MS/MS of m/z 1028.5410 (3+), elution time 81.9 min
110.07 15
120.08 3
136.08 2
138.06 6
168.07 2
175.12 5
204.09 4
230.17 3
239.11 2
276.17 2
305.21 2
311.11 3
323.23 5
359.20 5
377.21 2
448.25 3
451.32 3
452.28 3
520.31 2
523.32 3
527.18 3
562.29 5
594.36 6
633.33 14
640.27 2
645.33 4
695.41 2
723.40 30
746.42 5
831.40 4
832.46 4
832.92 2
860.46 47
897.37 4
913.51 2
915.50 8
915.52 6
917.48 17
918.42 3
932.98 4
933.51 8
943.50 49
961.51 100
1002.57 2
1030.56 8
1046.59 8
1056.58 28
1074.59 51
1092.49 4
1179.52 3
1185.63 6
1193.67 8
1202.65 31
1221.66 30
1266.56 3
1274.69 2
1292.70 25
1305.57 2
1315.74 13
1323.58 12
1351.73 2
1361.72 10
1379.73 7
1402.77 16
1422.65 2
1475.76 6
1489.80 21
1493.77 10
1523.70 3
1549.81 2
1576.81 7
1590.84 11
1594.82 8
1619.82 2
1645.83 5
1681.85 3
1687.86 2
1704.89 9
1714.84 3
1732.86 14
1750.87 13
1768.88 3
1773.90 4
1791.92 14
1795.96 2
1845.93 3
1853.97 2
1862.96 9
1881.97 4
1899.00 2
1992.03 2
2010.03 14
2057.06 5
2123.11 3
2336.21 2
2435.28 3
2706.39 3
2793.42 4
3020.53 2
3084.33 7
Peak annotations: 175.12 = y(1) +R | 276.17 = y(2) +T | 377.21 = y(3) +T | 448.25 = y(4) +A | 562.29 = y(5) +N | 633.33 = y(6) +A | 746.42 = y(7) +I | 1202.65 = y(11) | 1315.74 = y(12) +L | 1402.77 = y(13) +S | 1489.80 = y(14) +S | 1590.84 = y(15) +T | 1704.89 = y(16) +N | 1791.92 = y(17) +S | 1862.96 = y(18) +A | 452.28 = b(1) +[TMTpro]-F | 523.32 = b(2) +A | 594.36 = b(3) +A | 723.40 = b(4) +E | 860.46 = b(5) +H | 961.51 = b(6) +T | 1074.59 = b(7) +I | 1221.66 = b(8) +F | 1292.70 = b(9) +A | 1379.73 = b(10) +S | 1493.77 = b(11) +N | 1594.82 = b(12) +T | 1681.85 = b(13) +S | 1768.88 = b(14) +S | 1881.97 = b(15) +L | 2010.03 = b(16) +Q | 2123.11 = b(17) +I | 359.20 = y(3)-H2O | 1185.63 = y(11)-NH3 | 1687.86 = y(16)-NH3 | 1773.90 = y(17)-H2O | 1845.93 = y(18)-NH3 | 943.50 = b(6)-H2O | 1056.58 = b(7)-H2O | 1274.69 = b(9)-H2O | 1361.72 = b(10)-H2O | 1475.76 = b(11)-H2O | 1576.81 = b(12)-H2O | 832.92 = b(13)-NH3^2+ | 1750.87 = b(14)-H2O | 1992.03 = b(16)-H2O | 695.41 = a(4) | 832.46 = a(5) | 933.51 = a(6) | 1046.59 = a(7) | 1193.67 = a(8) | 1351.73 = a(10) | 1853.97 = a(15) | 239.11 = internal HT | 110.07 = immonium H | 120.08 = immonium F | 305.21 = cleaved tag
ID: [TMTpro]-FAAEHTIFASNTSSLQITNIANATTR
How sure: secure
Elemental formula: C128[13C]7H216N36[15N]2O44 | Theoretical neutral mass: 3082.6008 Da | Mass error: +0.1 ppm | Intensity explained: 79% | Bonds covered: 24 of 25

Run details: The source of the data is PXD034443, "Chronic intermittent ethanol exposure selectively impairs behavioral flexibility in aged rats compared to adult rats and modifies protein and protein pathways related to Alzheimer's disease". The material is from Rattus norvegicus. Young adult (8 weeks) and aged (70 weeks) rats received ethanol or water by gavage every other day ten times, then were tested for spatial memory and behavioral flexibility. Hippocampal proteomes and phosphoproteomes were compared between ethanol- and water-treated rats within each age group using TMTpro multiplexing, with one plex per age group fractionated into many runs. Sample conditions: material: hippocampus; time: young adult (8 weeks old at start); tmt mix: ethanol gavage and water gavage rats; fraction: 11. The protease used was trypsin. Instrument = Q Exactive HF.